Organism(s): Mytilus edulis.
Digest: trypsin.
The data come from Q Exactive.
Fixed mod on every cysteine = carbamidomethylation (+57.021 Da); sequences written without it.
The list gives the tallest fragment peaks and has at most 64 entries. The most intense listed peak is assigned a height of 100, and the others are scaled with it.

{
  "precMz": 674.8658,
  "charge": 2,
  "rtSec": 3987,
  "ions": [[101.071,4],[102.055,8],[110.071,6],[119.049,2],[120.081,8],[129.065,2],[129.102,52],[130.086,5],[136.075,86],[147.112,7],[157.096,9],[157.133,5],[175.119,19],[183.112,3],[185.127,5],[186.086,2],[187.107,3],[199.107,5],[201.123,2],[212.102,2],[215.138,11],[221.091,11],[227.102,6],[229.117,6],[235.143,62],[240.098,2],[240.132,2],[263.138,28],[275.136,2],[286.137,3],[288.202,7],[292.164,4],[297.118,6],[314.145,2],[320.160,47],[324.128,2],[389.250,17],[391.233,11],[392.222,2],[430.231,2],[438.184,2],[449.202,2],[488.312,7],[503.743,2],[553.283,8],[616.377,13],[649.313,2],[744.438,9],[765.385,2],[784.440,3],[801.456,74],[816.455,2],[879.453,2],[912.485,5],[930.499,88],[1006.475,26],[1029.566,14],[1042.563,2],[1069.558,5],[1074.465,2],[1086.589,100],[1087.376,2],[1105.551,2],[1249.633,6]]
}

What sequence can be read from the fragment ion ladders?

The precursor's neutral mass is 1347.717 Da, given m/z 674.8658 and charge 2+.

y ladder, read from the C-terminal end, beginning with water plus a proton (19.018):
y1 175.119: +156.101 = R
y2 288.202: +113.083 = L/I
y3 389.250: +101.048 = T
y5 616.377: +227.127 = a mass that would fit A + R, or L/I + N, or Q + V
y6 744.438: +128.061 = Q
y7 801.456: +57.018 = G
y8 930.499: +129.043 = E
y9 1029.566: +99.067 = V
y10 1086.589: +57.023 = G
Remainder from the last y ion to MH+: 262.14 = a mass that would fit V + Y

b ions in order from the N-terminus, measured from a proton (1.007):
b2 263.138: +262.131 = a mass that would fit V + Y
b3 320.160: +57.022 = G

Combined: [262.131]GVEGQ[227.127]TLR. These steps give only the mass of each gap. Read L as L or I.

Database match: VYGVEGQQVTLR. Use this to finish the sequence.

Gap 262.131 -> VY (262.132)
Gap 227.127 -> QV (227.127)
Its calculated mass is 1347.715 Da, and the precursor gives 1347.717.

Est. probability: 99%
Fragment ions: y10 at 1086.589 | y8 at 930.499 | Imm-Y at 136.075 | y7 at 801.456 | a2 at 235.143 | internal GV-CO at 129.102 | b3 at 320.160 | b2 at 263.138 | y1 at 175.119 | y3 at 389.250 | y9 at 1029.566 | y5 at 616.377 | internal YG at 221.091 | internal TL at 215.138 | internal GV at 157.096 | y6 at 744.438 | Imm-E at 102.055 | y2 at 288.202 | internal VE at 229.117 | y10-NH3 at 1069.558 | y8-H2O at 912.485 | a3 at 292.164 | Imm-Q at 101.071 | internal GVE at 286.137 | internal VT-H2O at 183.112 | internal GQQ at 314.145 | internal VT at 201.123 | internal YGVE at 449.202 | internal GQ at 186.086